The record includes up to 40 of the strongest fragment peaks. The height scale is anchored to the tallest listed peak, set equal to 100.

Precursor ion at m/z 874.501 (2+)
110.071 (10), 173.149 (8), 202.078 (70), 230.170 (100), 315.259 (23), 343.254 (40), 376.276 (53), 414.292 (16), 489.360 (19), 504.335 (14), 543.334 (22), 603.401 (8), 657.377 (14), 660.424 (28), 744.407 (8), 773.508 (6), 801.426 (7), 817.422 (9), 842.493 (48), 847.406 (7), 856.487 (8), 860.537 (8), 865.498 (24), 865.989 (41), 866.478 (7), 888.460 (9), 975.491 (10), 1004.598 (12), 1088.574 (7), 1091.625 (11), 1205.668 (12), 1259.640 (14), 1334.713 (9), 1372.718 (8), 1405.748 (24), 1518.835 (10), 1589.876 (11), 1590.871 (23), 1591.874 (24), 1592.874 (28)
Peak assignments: intact tag at 230.170, a1 at 315.259, b1 at 343.254, y1 at 376.276, b2 at 414.292, y2 at 489.360, b3 at 543.334, y3 at 603.401, b4 at 657.377, y4 at 660.424, b5 at 744.407, y5 at 773.508, b6 at 801.426, y6 at 860.537, prec-H2O^2 at 865.498, prec-NH3^2 at 865.989, b7 at 888.460, b8 at 975.491, y8 at 1004.598, b9 at 1088.574, y9 at 1091.625, y10 at 1205.668, b11 at 1259.640, y11 at 1334.713, b12 at 1372.718, y12 at 1405.748
Best candidate: [TMT6plex]-IAENSGSSLGNLK[TMT6plex] - 0.99
PTMs: a TMT 6/10/11-plex tag on the N-terminus and a TMT 6/10/11-plex tag on K13; Formula: C69[13C]8H132N18[15N]2O25; Monoisotopic mass: 1746.9882 Da; Stretches of unproven order: none

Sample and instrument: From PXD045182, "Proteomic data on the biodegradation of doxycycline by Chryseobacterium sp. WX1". Sample origin: Chryseobacterium sp. P567. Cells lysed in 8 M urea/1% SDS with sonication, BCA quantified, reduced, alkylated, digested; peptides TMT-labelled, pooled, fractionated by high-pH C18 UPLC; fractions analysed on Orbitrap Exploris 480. The sample: strain: WX1; material: cells; time: 24 h; medium: doxycycline degradation medium. The proteins underwent trypsin digestion. The spectra come from Orbitrap Exploris 480, and fragmentation was by HCD.